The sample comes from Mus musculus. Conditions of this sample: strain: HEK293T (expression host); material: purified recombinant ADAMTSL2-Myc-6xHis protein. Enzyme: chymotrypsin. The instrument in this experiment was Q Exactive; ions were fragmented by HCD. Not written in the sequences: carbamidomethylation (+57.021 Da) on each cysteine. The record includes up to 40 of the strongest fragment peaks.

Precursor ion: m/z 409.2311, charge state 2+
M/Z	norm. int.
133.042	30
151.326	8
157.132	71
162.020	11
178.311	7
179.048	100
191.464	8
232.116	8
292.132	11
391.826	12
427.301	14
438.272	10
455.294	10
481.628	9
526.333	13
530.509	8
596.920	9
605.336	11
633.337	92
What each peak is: {"y1": 179.05, "y2": 292.13, "y5": 633.34, "b5": 526.33, "a2": 157.13, "imm(C(cam))": 133.04}
Proposed peptide: AIKVNLC
Conf.: very likely, 95%
Mods: only the fixed ones; Molecular formula: C35H64N10O10S; Theoretical neutral mass: 816.4528 Da; Precursor mass error: -6.2 ppm; Intensity explained: 72%; Cleavages seen: 3 of 6; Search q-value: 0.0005; Protein match: ADAMTS-like protein 2 (Adamtsl2, Q7TSK7); Position in protein: 933-939; Organism: Mus musculus; Peptide ends: one end was not made by the enzyme; Order not fixed by the main ion series: A1-I2, K3-N5